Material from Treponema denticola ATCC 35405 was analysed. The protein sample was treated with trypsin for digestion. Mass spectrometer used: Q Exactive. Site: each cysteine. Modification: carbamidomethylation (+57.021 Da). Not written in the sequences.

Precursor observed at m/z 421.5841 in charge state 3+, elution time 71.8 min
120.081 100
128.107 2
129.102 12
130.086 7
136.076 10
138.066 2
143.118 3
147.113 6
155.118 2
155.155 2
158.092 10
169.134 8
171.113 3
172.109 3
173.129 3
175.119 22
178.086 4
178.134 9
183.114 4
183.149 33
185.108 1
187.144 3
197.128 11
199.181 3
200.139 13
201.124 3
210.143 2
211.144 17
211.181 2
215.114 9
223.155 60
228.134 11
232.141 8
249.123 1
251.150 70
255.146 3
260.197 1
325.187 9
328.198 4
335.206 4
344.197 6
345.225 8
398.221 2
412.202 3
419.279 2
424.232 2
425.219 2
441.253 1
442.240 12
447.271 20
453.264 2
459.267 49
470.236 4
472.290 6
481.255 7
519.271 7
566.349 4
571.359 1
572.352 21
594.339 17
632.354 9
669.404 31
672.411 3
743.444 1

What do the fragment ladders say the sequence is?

The precursor m/z of 421.5841 at charge 3+ translates to a neutral mass of 1261.730 Da.

y ions read from the C-terminal end; the starting point is water plus a proton (19.018):
y1 175.119: +156.101 = R
y2 232.141: +57.022 = G
y3 345.225: +113.084 = L/I
y4 459.267: +114.042 = N
y5 572.352: +113.085 = L/I
y6 669.404: +97.052 = P
Difference between MH+ and the last y ion: 593.33 = an unassigned stretch

The b-ion series, read from the N-terminus, with a start of 1.007 (one proton):
b2 251.150: +250.143 = a gap that could be H + L/I
b4 447.271: +196.121 = a gap that could be P + V
b5 594.339: +147.068 = F

Reading, N- to C-terminus: <250.143><196.121>FPLNLGR (unresolved stretches are given as masses). L = Leu or Ile.

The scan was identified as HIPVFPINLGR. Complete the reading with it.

250.143 = HI (calculated 250.143)
196.121 = PV (calculated 196.121)
Peptide mass: 1261.730 Da (calculated).

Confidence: 0.99
Interpreted peaks:
- 120.08: imm. F
- 143.12: int(LG-CO)
- 158.09: y1-NH3+
- 169.13: int(PV-CO)
- 171.11: int(LG)
- 175.12: y1+
- 183.15: int(IP-CO)
- 197.13: int(PV)
- 200.14: int(IN-CO)
- 211.14: int(IP)
- 215.11: y2-NH3+
- 223.16: a2+
- 228.13: int(IN)
- 232.14: y2+
- 251.15: b2+
- 325.19: int(PIN)
- 328.20: y3-NH3+
- 335.21: y6++
- 344.20: int(PVF)
- 345.23: y3+
- 419.28: a4+
- 441.25: int(PVFP)
- 442.24: y4-NH3+
- 447.27: b4+
- 459.27: y4+
- 566.35: a5+
- 572.35: y5+
- 594.34: b5+
- 669.40: y6+